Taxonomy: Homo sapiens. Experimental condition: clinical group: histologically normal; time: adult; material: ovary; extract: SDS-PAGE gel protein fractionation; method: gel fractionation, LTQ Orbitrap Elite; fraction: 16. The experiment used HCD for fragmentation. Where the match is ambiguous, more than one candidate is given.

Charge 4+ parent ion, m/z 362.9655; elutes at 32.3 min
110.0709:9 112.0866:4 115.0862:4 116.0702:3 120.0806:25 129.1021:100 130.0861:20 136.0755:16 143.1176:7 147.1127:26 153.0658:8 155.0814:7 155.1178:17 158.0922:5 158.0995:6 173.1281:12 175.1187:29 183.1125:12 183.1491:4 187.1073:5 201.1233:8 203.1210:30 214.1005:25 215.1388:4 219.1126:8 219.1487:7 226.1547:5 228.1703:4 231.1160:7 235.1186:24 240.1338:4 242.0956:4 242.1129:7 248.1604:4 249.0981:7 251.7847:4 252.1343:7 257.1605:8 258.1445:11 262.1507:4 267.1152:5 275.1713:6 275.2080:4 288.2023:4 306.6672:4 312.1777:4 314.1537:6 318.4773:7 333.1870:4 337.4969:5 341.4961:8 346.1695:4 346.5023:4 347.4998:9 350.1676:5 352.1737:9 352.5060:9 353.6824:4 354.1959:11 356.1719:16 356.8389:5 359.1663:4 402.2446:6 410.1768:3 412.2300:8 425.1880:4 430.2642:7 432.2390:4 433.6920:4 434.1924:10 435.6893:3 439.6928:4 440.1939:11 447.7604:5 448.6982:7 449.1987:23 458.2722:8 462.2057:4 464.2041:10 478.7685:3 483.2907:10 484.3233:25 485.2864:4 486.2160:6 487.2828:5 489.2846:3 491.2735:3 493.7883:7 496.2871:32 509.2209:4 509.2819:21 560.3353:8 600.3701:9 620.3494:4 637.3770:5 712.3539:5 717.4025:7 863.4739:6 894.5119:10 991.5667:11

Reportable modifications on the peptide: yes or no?
Nope.

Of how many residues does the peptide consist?
Length: 13 residues.

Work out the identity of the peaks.
147.11,y1
275.17,y2
412.23,y3
509.28,y4
637.38,y5
894.51,y8
447.76,y8²⁺
991.57,y9
496.29,y9²⁺
560.34,y10²⁺
231.12,b2
129.10,y1-H2O
130.09,y1-NH3
257.16,y2-H2O
258.14,y2-NH3
491.27,y4-H2O
620.35,y5-NH3
487.28,y9-H2O²⁺
203.12,a2
242.11,internal PGS
483.29,internal PGSIK
110.07,imm(H)

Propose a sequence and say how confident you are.
#1 VMVKPGSIKPHQK - 99%